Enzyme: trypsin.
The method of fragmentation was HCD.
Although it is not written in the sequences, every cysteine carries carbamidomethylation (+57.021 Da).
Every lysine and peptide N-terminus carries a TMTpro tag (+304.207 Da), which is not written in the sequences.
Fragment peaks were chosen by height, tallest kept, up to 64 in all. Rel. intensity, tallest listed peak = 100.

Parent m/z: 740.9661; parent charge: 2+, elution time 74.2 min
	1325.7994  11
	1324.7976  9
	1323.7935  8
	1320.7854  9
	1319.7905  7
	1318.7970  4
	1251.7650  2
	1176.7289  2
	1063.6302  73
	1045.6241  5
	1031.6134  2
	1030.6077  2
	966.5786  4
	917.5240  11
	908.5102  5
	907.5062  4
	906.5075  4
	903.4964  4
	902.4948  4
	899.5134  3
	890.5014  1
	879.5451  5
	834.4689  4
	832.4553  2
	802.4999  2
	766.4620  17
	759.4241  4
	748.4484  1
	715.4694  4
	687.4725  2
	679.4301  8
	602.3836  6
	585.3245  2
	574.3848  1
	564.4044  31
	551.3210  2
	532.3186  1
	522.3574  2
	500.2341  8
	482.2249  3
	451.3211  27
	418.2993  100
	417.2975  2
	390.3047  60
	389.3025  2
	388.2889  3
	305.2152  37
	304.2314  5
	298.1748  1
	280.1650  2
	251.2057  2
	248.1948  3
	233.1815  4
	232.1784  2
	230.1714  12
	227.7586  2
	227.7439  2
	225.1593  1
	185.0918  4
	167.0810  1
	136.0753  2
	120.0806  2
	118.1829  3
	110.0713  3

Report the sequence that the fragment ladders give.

A precursor at m/z 740.9661 with charge 2+ means a neutral mass of 1479.918 Da.

Start at 19.018 (water plus a proton) and follow the y series from the C-terminus:
y1 451.3211: +432.3033 = K(+304.21)
y2 564.4044: +113.0833 = L/I
y3 679.4301: +115.0257 = D
y4 766.4620: +87.0319 = S
y5 879.5451: +113.0831 = L/I
y6 966.5786: +87.0335 = S
y7 1063.6302: +97.0516 = P
Between the last y ion and the whole peptide (MH+): 417.29 = L/I with the terminal +304.21

b series, N-terminal end first, starting from the mass of a proton (1.007):
b1 418.2993: +417.2920 = L/I with the terminal +304.21
b3 602.3836: +184.0843 = tentatively P + S, order unknown
b4 715.4694: +113.0858 = L/I
b5 802.4999: +87.0305 = S
b6 917.5240: +115.0241 = D
b7 1030.6077: +113.0837 = L/I
Step from the final b ion to the whole peptide (MH+ - H2O): 432.31 = K(+304.21)

So the match is IPSISDLK, and its mass works out to 1479.916 Da. These steps cannot tell L from I.

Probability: 99%
Identified fragments: 167.0810 (int. PS-H2O) | 185.0918 (int. PS) | 280.1650 (int. PSI-H2O) | 298.1748 (int. PSI) | 305.2152 (intact tag) | 390.3047 (a1) | 418.2993 (b1) | 451.3211 (y1) | 500.2341 (int. PSISD) | 532.3186 (y7²⁺) | 564.4044 (y2) | 574.3848 (a3) | 602.3836 (b3) | 679.4301 (y3) | 687.4725 (a4) | 715.4694 (b4) | 748.4484 (y4-H2O) | 766.4620 (y4) | 802.4999 (b5) | 879.5451 (y5) | 899.5134 (b6-H2O) | 917.5240 (b6) | 966.5786 (y6) | 1030.6077 (b7) | 1031.6134 (b7+i) | 1045.6241 (y7-H2O) | 1063.6302 (y7)